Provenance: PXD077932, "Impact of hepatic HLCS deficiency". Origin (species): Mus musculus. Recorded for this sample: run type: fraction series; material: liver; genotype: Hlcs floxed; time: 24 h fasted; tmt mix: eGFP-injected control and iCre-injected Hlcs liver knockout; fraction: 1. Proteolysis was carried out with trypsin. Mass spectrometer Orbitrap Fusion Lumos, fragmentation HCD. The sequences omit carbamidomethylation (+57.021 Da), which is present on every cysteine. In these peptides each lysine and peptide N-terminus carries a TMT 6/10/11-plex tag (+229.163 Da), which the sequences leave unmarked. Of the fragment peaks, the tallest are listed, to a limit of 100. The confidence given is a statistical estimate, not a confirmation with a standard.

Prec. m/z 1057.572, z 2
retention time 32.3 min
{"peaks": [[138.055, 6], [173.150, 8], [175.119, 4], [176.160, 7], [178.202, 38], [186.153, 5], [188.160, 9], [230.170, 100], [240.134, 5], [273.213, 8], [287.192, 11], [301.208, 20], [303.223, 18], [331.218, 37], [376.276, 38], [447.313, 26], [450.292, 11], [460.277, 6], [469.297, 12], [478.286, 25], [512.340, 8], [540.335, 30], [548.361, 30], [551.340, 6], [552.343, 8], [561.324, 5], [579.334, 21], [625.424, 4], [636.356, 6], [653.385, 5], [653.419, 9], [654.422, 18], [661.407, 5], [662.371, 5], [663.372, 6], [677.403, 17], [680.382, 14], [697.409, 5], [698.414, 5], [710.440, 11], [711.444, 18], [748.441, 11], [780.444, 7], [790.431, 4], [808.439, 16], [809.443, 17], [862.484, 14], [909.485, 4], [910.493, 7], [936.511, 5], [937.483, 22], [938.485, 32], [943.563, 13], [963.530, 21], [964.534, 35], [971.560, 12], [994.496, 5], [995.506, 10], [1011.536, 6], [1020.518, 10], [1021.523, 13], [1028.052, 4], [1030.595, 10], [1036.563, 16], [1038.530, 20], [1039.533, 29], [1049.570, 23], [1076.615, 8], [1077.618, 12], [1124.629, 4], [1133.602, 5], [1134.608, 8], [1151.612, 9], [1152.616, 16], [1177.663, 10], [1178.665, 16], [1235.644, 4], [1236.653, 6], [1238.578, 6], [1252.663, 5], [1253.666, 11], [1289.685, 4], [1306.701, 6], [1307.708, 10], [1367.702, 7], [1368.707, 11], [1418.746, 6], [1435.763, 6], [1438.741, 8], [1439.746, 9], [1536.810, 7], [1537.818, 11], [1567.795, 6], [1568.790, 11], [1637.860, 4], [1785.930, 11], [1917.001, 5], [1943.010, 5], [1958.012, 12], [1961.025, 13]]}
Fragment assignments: 230.170 tag ion, 303.223 a1, 331.218 b1, 376.276 y1, 447.313 y2, 450.292 a2, 460.277 b2-H2O, 478.286 b2, 548.361 y3, 551.340 a3, 561.324 b3-H2O, 579.334 b3, 662.371 b4-H2O, 677.403 y4, 680.382 b4, 748.441 y5, 780.444 a5, 790.431 b5-H2O, 808.439 b5, 809.443 b5 isotope, 862.484 y6, 909.485 a6, 937.483 b6, 963.530 y7, 1020.518 b7-H2O, 1038.530 b7, 1076.615 y8, 1133.602 b8-H2O, 1151.612 b8, 1177.663 y9, 1235.644 b9-NH3, 1236.653 b9-NH3 isotope, 1252.663 b9, 1289.685 y10-NH3, 1306.701 y10, 1307.708 y10 isotope
Putative peptide: TFTTQETITNAETAK
P(correct): 99%
PTMs: only the fixed ones
Monoisotopic mass: 2113.1309 Da
Neutral mass: 2113.129 Da
Order taken from the database: none